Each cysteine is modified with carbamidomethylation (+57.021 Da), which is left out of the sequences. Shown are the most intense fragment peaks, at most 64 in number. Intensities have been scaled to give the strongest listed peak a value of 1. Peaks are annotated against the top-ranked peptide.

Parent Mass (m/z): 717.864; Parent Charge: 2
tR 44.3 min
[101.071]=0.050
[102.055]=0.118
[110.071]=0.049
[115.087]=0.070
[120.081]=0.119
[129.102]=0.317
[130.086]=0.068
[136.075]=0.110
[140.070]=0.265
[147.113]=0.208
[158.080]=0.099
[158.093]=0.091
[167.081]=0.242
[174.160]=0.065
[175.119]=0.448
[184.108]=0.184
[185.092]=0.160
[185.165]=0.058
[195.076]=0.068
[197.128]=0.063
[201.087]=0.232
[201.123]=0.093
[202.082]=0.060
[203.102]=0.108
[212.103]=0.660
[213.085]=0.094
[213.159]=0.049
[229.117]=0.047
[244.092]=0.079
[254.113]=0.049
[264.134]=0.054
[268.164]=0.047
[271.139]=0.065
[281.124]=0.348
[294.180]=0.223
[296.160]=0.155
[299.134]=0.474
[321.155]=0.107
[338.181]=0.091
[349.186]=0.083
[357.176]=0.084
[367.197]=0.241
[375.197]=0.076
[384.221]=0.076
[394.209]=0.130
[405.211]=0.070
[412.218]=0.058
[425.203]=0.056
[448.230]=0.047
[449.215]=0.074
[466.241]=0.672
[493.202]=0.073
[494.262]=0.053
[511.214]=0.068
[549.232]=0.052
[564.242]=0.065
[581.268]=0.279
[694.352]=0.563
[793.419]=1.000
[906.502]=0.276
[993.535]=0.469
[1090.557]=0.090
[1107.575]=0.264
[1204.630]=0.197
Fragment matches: y1+ +R = 175.119, y2+ +Y = 338.181, y3+ +Q = 466.241, y4+ +D = 581.268, y5+ +L = 694.352, y6+ +V = 793.419, y7+ +I = 906.502, y8+ +S = 993.535, y9+ +N = 1107.575, y10+ +P = 1204.630, y1-NH3+ = 158.093, y2-NH3+ = 321.155, y3-H2O+ = 448.230, y3-NH3+ = 449.215, y4-NH3+ = 564.242, y9-NH3+ = 1090.557, b2-H2O+ = 213.085, b5-H2O+ = 511.214, a1+ = 102.055, a2+ = 203.102, PN-CO internal = 184.108, IV-CO internal = 185.165, SI internal = 201.123, NS internal = 202.082, PN internal = 212.103, IV internal = 213.159, LD internal = 229.117, DQ internal = 244.092, PNS-H2O internal = 281.124, PNS internal = 299.134, LDQ internal = 357.176, PNSI internal = 412.218, immonium Q = 101.071, immonium Y = 136.075
Rank 1: ETPNSIVLDQYR [99%]
Monoisotopic mass: 1433.7151 Da
Cleavages seen: 10 of 11
Source protein: Cystathionine beta-synthase (Cbs, Q9VRD9)
Location: 182-193
Precursor neutral mass: 1433.713 Da
Residues the ladder does not order: E1-T2

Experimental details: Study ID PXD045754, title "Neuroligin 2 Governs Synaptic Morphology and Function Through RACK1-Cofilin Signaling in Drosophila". Sample source (organism): Drosophila melanogaster. The study asks how Drosophila Neuroligin 2 (DNlg2) controls F-actin assembly at the neuromuscular junction. Mass spectrometry was used to find DNlg2-interacting proteins. One experiment used GFP-Trap pull-down of EGFP-tagged DNlg2 against a GFP-only control. The other used GST pull-downs of the extracellular and intracellular DNlg2 fragments incubated with adult fly head lysate. Conditions of this sample: extract: affinity pull-down. Digest: trypsin. For these measurements the instrument was Q Exactive and fragmentation was done by HCD.